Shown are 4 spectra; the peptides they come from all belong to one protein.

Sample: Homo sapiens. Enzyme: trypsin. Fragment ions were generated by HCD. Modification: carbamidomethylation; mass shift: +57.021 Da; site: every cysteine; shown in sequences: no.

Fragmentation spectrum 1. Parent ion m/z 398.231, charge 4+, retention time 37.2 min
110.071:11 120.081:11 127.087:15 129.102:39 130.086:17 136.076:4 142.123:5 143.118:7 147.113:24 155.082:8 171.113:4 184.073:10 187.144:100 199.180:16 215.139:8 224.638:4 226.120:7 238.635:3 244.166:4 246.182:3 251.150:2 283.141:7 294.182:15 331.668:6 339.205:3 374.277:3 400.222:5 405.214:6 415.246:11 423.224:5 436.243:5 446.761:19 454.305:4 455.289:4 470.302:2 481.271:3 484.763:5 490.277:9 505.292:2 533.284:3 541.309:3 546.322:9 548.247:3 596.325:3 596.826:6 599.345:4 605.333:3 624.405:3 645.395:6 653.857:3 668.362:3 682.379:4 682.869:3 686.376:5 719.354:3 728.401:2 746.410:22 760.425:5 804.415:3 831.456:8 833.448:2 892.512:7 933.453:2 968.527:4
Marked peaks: 110.071 [imm. H] | 129.102 [y1-H2O] | 130.086 [y1-NH3] | 147.113 [y1] | 199.180 [a2] | 246.182 [y2] | 283.141 [internal GPQ] | 339.205 [internal PQL] | 374.277 [y3] | 400.222 [internal VGDK] | 436.243 [y12 3+] | 484.763 [y9 2+] | 541.309 [y10 2+] | 546.322 [y5] | 596.325 [y11-H2O 2+] | 596.826 [y11-NH3 2+] | 605.333 [y11 2+] | 645.395 [y6] | 653.857 [y12 2+] | 682.379 [y13 2+] | 760.425 [y7] | 831.456 [y8] | 968.527 [y9]
Possible sequences:
* ILGPQLHADVGDKVK	0.99

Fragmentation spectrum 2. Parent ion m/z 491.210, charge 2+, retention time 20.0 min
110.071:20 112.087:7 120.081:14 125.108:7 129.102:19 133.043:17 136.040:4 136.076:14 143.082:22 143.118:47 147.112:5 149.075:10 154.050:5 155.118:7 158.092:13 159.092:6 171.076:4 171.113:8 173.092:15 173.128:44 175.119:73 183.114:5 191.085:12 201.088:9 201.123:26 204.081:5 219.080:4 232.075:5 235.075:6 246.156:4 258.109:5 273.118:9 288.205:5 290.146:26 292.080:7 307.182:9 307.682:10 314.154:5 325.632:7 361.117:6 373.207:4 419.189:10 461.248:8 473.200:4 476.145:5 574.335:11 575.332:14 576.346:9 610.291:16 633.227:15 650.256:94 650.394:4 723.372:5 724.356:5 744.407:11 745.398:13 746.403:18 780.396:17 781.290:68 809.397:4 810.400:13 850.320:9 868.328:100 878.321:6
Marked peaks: 112.087 [imm. R-NH3] | 133.043 [imm. C(cam)] | 158.092 [y1-NH3] | 173.092 [internal AE-CO] | 173.128 [a2] | 175.119 [y1] | 183.114 [b2-H2O] | 191.085 [internal SM-CO] | 201.088 [internal AE] | 201.123 [b2] | 204.081 [internal CA-CO] | 219.080 [internal SM] | 232.075 [internal CA] | 273.118 [y2-NH3] | 290.146 [y2] | 292.080 [internal MC] | 314.154 [b3-H2O] | 325.632 [y5 2+] | 361.117 [internal CAE] | 419.189 [y3] | 473.200 [y4-NH3] | 476.145 [internal CAED] | 633.227 [y5-NH3] | 650.256 [y5] | 781.290 [y6] | 850.320 [y7-H2O] | 868.328 [y7]
Possible sequences:
* LSMCAEDR	0.99

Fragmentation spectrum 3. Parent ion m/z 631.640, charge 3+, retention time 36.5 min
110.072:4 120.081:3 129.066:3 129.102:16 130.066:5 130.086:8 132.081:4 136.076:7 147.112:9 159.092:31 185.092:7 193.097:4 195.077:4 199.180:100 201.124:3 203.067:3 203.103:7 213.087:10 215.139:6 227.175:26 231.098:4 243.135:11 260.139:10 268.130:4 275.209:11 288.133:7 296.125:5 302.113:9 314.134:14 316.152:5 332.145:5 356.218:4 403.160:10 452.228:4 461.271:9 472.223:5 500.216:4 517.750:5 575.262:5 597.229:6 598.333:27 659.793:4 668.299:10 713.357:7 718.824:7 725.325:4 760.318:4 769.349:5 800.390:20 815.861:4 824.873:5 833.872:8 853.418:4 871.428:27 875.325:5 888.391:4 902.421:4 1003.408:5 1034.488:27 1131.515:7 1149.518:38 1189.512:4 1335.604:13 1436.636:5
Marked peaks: 110.072 [imm. H] | 129.102 [y1-H2O] | 130.086 [y1-NH3] | 136.076 [imm. Y] | 147.112 [y1] | 159.092 [imm. W] | 185.092 [internal TT-H2O] | 199.180 [a2] | 203.067 [internal SD] | 203.103 [internal TT] | 213.087 [internal ET-H2O] | 215.139 [internal IE-CO] | 227.175 [b2] | 231.098 [internal ET] | 243.135 [internal IE] | 260.139 [internal TW-CO] | 275.209 [y2] | 288.133 [internal TW] | 302.113 [internal WD] | 314.134 [internal ETT-H2O] | 332.145 [internal ETT] | 356.218 [b3] | 403.160 [internal TWD] | 452.228 [internal HGEK] | 461.271 [y4] | 517.750 [y9 2+] | 575.262 [y10 2+] | 598.333 [y5] | 659.793 [y11-NH3 2+] | 668.299 [y11 2+] | 713.357 [y6] | 718.824 [y12 2+] | 769.349 [y13 2+] | 800.390 [y7] | 824.873 [y14-H2O 2+] | 833.872 [y14 2+] | 853.418 [y8-H2O] | 871.428 [y8] | 1034.488 [y9] | 1131.515 [y10-H2O] | 1149.518 [y10] | 1335.604 [y11] | 1436.636 [y12]
Possible sequences:
* IIETTWDYASDHGEKK	0.99

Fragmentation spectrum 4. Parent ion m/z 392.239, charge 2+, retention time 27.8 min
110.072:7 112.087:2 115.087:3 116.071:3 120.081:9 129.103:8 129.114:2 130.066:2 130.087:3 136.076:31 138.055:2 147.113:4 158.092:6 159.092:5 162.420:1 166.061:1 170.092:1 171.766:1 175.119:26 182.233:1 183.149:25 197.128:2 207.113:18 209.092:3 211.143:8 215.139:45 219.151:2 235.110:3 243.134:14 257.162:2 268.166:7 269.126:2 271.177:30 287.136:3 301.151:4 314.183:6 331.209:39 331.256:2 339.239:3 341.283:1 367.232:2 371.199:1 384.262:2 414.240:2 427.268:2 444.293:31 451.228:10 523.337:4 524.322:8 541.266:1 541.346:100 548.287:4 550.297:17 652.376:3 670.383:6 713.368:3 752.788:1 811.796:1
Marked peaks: 112.087 [imm. R-NH3] | 129.114 [imm. R] | 158.092 [y1-NH3] | 175.119 [y1] | 183.149 [internal PI-CO] | 211.143 [internal PI] | 215.139 [a2] | 243.134 [b2] | 257.162 [y2-NH3] | 268.166 [internal PIG] | 271.177 [y5 2+] | 314.183 [y3-NH3] | 331.209 [y3] | 367.232 [internal PIGV] | 427.268 [y4-NH3] | 444.293 [y4] | 524.322 [y5-NH3] | 541.346 [y5] | 652.376 [y6-H2O] | 670.383 [y6]
Possible sequences:
* IEPIGVR	0.99

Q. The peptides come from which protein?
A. Ceruloplasmin (CP, P00450).

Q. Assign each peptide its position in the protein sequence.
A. IIETTWDYASDHGEKK (28-43), LSMCAEDR (273-280), IEPIGVR (475-481), ILGPQLHADVGDKVK (807-821).

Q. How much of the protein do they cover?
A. That is 46 of 1065 residues, so 4%.